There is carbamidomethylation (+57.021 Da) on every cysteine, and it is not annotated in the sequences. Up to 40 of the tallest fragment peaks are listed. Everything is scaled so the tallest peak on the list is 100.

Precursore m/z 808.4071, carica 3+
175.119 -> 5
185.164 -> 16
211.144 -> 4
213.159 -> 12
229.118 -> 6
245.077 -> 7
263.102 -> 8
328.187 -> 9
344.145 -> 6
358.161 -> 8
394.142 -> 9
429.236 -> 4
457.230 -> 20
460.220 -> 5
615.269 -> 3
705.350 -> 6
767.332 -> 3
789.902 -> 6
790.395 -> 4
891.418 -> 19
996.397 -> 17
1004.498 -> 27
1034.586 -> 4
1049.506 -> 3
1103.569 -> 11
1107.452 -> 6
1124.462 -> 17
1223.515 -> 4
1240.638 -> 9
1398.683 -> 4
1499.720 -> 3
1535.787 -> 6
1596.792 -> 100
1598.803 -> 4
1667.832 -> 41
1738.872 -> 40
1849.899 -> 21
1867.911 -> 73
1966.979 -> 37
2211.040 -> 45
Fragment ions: y1 +R 175.119, y7 705.350, y9 +GE 891.418, y10 +L 1004.498, y11 +V 1103.569, y12 +H 1240.638, y14 +GT 1398.683, y16 +PT 1596.792, y17 +A 1667.832, y18 +A 1738.872, y19 +E 1867.911, y20 +V 1966.979, y22 +DE 2211.040, b2 +VL 213.159, b3 +D 328.187, b4 +E 457.230, y16-H2O++ 789.902, y16-NH3++ 790.395, y19-H2O 1849.899, a2 185.164, a4 429.236, LD internal 229.118, DE internal 245.077, DEV internal 344.145, LDE internal 358.161
Call: VLDEVEAAPTGTHVLGEAGTSVDR
Confidence: high
Also possible: none close
Modifications: none
Molecular formula: C102H167N29O39
Theoretical neutral mass: 2422.1976 Da
Intensity explained: 85%
Cleavages seen: 14 of 23
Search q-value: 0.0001
Protein: Apol9a protein (Apol9a, Q8VDU3)

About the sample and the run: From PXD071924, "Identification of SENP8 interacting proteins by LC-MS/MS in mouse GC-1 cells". This sample is of Mus musculus origin. The study asks which proteins interact with the deneddylase SENP8 in the mouse spermatogonial cell line GC-1. Flag-tagged SENP8 was overexpressed and pulled down with anti-Flag beads, and the pull-down was compared with a negative control pull-down by label-free LC-MS/MS. The sample: strain: GC-1 spermatogonial cell line; material: cell lysate; genotype: Flag-SENP8 overexpression; extract: anti-Flag immunoprecipitation, in-gel digest. Digestion was done with trypsin. Which instrument? Orbitrap Fusion Lumos. Fragment peaks have been charge-reduced to 1+ wherever their charge could be determined.